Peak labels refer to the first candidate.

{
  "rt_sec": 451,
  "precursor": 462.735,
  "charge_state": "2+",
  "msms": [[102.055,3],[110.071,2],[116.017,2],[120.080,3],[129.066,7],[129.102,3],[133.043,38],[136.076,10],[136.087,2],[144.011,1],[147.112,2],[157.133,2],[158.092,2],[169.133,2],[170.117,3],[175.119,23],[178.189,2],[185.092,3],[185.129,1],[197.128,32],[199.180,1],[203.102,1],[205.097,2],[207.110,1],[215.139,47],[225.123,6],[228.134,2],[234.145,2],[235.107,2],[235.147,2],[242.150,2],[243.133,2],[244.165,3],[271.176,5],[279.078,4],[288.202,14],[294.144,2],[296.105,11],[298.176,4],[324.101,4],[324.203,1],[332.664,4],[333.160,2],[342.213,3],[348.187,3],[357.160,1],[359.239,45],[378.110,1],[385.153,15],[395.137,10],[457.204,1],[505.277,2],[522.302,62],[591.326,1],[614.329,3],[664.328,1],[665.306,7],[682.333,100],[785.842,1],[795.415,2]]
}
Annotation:
175.119	y1 +R
288.202	y2 +L
359.239	y3 +A
522.302	y4 +Y
682.333	y5 +C[Carbamidomethyl]
795.415	y6 +I
243.133	b2 +EI
158.092	y1-NH3
271.176	y2-NH3
342.213	y3-NH3
505.277	y4-NH3
665.306	y5-NH3
333.160	y5-NH3^2
225.123	b2-H2O
385.153	b3-H2O
102.055	a1
215.139	a2
157.133	int. AL-CO
185.129	int. AL
235.107	int. YA
296.105	int. C[Carbamidomethyl]Y-CO
324.101	int. C[Carbamidomethyl]Y
395.137	int. C[Carbamidomethyl]YA
133.043	immonium C(cam)
136.076	immonium Y
Top hit: EIC[Carbamidomethyl]YALR
Probability correct: 0.99
Modified residues: carbamidomethylation on C3; Explained intensity: 80%; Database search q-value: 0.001; Observed mass: 923.455 Da; Order not fixed by the main ion series: none

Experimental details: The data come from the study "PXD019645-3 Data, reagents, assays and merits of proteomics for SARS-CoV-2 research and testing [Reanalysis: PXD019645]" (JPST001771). The study provides deep proteomes of cell line models used in SARS-CoV-2 research (Calu-3, Caco-2, ACE2-transfected A549, Vero E6) and follows proteome changes upon SARS-CoV-2 infection of Vero E6 cells. It also builds spectral libraries for DIA and PRM assays of viral proteins. Experimental condition: material: cells. Digestion protease: trypsin. Instrument | Orbitrap Fusion Lumos.